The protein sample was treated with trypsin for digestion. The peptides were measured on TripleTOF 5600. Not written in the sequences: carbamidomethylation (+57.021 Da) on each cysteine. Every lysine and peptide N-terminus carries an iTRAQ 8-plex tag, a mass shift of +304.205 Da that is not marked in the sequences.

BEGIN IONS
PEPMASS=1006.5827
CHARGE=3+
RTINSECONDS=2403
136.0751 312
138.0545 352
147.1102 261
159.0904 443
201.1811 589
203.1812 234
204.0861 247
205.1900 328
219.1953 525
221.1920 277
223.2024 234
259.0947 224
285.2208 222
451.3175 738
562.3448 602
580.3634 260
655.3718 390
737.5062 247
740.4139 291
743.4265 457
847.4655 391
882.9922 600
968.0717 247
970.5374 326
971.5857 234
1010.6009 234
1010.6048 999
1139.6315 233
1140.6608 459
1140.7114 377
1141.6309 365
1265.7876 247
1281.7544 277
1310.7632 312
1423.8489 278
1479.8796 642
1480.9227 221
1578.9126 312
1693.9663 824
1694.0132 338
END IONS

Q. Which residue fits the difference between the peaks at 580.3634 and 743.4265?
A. The step is 163.0631; tyrosine (Y) has residue mass 163.0633 and matches it.

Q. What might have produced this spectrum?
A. KGTDLWLGVDALGLNIYEK 99%

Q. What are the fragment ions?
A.
1010.6048  b4
1693.9663  b10
451.3175  y1
1479.8796  b8
562.3448  b5++
882.9922  b11++
1140.6608  y7
743.4265  y3
159.0904  imm W
970.5374  y5
136.0751  imm Y
580.3634  y2
968.0717  b13++
737.5062  b1